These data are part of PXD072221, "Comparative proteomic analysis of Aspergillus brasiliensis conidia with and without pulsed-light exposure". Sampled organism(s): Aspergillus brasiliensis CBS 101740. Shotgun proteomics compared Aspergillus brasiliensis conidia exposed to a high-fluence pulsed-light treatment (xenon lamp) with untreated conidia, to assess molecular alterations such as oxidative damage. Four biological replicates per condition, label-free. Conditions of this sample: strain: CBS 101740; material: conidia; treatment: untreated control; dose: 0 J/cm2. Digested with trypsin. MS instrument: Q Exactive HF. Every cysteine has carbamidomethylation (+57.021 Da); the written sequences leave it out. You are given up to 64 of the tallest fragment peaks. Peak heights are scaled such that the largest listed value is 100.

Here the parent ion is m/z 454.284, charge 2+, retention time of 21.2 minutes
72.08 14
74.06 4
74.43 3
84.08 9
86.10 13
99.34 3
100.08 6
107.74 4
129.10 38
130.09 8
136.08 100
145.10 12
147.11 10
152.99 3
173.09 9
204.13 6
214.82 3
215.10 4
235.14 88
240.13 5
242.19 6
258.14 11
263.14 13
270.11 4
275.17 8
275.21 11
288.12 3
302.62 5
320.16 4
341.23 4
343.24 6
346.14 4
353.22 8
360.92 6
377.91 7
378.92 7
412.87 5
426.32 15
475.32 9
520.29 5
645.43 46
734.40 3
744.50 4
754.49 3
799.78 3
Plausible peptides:
1) YVGISLKK: 0.99
PTMs: none
Molecular formula: C43H74N10O11
Calculated mass: 906.5539 Da
Matched intensity: 72%
Cleavages seen: 6 of 7
From protein: Oxidoreductase molybdopterin-binding domain-containing protein (ASPBRDRAFT_173972, A0A1L9UNY7)
Residues whose order the peaks leave open: S5-L6
Marked peaks: y1 (147.11); y2 (275.21); y4 (475.32); y6 (645.43); y7 (744.50); b2 (263.14); b3 (320.16); y1-H2O (129.10); y1-NH3 (130.09); a2 (235.14); int GIS-H2O (240.13); int LK (242.19); int GIS (258.14); V immonium (72.08); K-NH3 immonium (84.08); L/I immonium (86.10); Y immonium (136.08)